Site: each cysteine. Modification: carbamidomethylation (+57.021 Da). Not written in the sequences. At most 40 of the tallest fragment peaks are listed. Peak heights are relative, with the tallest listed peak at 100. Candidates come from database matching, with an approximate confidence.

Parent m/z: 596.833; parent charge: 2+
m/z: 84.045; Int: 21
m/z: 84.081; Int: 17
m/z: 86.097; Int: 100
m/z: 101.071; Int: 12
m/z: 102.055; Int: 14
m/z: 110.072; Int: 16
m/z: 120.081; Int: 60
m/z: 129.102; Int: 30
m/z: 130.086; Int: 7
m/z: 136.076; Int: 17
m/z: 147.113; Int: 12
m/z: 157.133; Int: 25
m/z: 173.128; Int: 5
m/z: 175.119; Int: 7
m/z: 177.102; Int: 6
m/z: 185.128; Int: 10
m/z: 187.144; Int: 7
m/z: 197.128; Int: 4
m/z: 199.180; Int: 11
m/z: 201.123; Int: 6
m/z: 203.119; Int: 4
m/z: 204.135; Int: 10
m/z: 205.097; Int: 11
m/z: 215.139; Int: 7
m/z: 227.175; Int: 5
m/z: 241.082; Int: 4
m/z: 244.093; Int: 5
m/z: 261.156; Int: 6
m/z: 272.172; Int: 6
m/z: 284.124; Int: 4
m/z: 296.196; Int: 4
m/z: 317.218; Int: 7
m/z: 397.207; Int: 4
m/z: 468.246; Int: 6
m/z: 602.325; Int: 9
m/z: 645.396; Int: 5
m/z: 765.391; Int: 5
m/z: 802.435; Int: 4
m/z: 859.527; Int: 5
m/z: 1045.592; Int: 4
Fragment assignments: 147.113 = y1 +K, 204.135 = y2 +G, 317.218 = y3 +I, 645.396 = y6 +NTI, 859.527 = y8 +TL, 1045.592 = y10 +GE, 205.097 = b2 +FG, 129.102 = y1-H2O, 130.086 = y1-NH3, 177.102 = a2, 187.144 = internal TL-CO, 197.128 = internal TL-H2O, 199.180 = internal II-CO, 215.139 = internal TL, 227.175 = internal II, 84.045 = E-H2O immonium, 84.081 = K-NH3 immonium, 86.097 = L/I immonium, 102.055 = E immonium, 120.081 = F immonium
Rank 1: FGETLNTIIGK
Probability: 99%
Chemical formula: C54H89N13O17 | Calculated monoisotopic mass: 1191.6499 Da | Matched intensity: 68% | Cleavages seen: 7 of 10 | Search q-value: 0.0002 | Precursor neutral mass: 1191.651 Da | Stretches of unproven order: T4-L5, N6-I8

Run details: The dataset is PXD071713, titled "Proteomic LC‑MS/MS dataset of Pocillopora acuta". Source species: Pocillopora acuta. Recorded for this sample: material: whole larvae (pool of 10); time: stage 4 settler. The proteins were cleaved with trypsin. Tandem mass spectra were obtained on Q Exactive HF by means of HCD fragmentation.